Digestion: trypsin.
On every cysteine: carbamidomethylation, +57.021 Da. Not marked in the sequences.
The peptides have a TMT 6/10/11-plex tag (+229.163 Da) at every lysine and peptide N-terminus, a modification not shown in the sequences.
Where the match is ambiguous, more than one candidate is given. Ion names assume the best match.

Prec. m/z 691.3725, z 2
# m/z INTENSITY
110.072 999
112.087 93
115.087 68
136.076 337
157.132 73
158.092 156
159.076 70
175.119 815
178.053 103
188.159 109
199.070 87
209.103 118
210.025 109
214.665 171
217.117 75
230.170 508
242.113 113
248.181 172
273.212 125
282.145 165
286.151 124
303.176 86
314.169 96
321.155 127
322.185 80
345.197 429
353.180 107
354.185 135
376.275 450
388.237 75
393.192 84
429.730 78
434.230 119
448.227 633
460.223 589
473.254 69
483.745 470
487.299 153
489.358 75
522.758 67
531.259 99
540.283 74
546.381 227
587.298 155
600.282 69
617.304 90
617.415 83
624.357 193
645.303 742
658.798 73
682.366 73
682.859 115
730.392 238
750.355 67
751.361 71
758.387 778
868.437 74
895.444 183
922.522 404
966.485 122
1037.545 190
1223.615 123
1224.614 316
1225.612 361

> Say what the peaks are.
175.119 y1 +R | 303.176 y2 +Q | 487.299 y4 +AI | 624.357 y5 +H | 922.522 y8 +ANI | 1037.545 y9 +D | 345.197 b1 +D | 460.223 b2 +D | 531.259 b3 +A | 645.303 b4 +N | 758.387 b5 +I | 895.444 b6 +H | 448.227 b6(2+) | 966.485 b7 +A | 483.745 b7(2+) | 540.283 b8(2+) +I | 158.092 y1-NH3 | 286.151 y2-NH3 | 617.304 a4 | 730.392 a5 | 682.366 parent-H2O(2+) | 682.859 parent-NH3(2+) | 209.103 int(HA) | 322.185 int(IHA) | 110.072 H immonium | 112.087 R-NH3 immonium | 230.170 intact tag

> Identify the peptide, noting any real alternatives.
DDANIHAIQR
Probability correct: 99%

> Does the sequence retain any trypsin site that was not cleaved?
There are none.

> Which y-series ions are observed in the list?
y1, y2, y4, y5, y8 and y9.

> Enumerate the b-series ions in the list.
b1, b2, b3, b4, b5, b6, b7 and b8.